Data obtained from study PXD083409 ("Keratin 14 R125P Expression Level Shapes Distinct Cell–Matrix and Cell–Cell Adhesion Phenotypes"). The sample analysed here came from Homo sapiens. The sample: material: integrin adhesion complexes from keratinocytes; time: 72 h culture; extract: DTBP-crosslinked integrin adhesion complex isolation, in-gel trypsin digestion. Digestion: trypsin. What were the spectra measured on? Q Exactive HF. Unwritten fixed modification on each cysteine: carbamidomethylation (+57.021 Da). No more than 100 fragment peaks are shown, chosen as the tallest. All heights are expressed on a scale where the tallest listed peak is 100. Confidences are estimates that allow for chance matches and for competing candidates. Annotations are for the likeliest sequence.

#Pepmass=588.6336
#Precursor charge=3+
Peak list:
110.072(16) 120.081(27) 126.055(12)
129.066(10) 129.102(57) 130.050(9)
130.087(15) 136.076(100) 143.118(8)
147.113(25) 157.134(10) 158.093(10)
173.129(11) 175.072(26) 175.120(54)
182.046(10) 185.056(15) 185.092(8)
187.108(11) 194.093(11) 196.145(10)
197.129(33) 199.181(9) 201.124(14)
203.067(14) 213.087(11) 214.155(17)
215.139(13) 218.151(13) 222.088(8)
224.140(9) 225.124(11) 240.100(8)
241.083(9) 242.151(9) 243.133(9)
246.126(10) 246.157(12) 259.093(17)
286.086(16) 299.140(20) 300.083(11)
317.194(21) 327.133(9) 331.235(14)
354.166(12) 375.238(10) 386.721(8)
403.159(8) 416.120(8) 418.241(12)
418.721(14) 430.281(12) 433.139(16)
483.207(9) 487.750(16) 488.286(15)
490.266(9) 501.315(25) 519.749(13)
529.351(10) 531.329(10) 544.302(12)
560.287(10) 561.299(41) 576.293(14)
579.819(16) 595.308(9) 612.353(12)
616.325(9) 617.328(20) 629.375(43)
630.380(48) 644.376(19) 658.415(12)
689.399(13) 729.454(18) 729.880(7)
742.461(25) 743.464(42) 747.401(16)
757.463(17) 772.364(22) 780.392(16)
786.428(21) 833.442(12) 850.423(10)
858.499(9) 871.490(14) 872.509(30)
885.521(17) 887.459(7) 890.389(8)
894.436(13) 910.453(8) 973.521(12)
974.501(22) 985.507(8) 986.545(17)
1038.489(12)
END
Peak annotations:
175.120: y1
375.238: y3
490.266: y4
561.299: y5
689.399: y6
418.721: y7^2+
1038.489: y9
519.749: y9^2+
576.293: y10^2+
242.151: b2
158.093: y1-NH3
386.721: y7-CH4SO^2+
887.459: y8-CH4SO
974.501: y9-CH4SO
487.750: y9-CH4SO^2+
224.140: b2-H2O
225.124: b2-NH3
354.166: b3-NH3
483.207: b4-NH3
595.308: b5-H2O
910.453: b8-H2O
214.155: a2
Assignment: QLEELLSDM[Oxidation]KADVTR 99%
PTMs: oxidation on M9
Formula: C73H126N20O28S
Monoisotopic mass: 1762.8771 Da
Mass error: +1.1 ppm
Share of listed intensity explained: 20%
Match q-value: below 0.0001
Observed mass: 1762.879 Da
Residues whose order the peaks leave open: Q1-L2, E3-L5, S7-D8, V13-T14